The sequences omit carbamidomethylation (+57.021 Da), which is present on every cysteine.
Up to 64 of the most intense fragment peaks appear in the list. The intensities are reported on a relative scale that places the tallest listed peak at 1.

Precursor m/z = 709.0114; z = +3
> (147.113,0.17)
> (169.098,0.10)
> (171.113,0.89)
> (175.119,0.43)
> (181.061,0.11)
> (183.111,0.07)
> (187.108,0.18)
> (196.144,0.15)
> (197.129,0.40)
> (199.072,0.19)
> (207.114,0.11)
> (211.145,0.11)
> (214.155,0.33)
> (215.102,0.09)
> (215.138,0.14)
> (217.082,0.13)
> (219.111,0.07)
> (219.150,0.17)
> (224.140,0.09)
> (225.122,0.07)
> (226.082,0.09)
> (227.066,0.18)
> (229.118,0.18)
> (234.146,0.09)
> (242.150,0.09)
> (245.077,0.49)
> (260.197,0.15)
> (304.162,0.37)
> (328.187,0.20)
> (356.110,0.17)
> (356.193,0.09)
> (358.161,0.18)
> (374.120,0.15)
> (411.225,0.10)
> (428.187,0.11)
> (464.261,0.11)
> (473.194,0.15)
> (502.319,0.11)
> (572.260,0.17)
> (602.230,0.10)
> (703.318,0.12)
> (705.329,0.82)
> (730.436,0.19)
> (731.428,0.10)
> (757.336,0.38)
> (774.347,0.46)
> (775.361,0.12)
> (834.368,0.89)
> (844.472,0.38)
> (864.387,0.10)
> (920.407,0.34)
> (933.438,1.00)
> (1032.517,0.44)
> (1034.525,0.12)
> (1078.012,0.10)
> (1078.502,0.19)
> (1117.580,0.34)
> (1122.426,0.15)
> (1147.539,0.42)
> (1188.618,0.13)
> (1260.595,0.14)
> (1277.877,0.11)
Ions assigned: 147.113 -> y1 +K, 260.197 -> y2 +L, 502.319 -> y4 +EL, 730.436 -> y6 +LD, 844.472 -> y7 +N, 1117.580 -> y10 +GSE, 1188.618 -> y11 +A, 219.111 -> b2 +FA, 703.318 -> b6, 774.347 -> b7 +A, 757.336 -> b7-17, 920.407 -> b8-17
Assignment: FAQNQNAYAGSENLDELLK (firm)
Chemical formula: C92H141N25O33
Precursor mass error: +0.0 ppm
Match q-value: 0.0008
Precursor neutral mass: 2124.012 Da
Order taken from the database: F1-A2, Q3-N6, G10-E12, L14-D15, E16-L17

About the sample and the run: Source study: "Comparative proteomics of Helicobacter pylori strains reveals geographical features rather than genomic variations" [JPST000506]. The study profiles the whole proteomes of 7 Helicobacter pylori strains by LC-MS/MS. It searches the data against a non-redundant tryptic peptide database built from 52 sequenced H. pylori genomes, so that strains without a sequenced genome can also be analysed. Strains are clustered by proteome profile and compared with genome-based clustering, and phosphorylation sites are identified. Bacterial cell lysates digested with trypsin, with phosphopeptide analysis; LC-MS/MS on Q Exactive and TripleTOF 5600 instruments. Sample conditions: organism: Helicobacter pylori. Proteolysis was carried out with trypsin.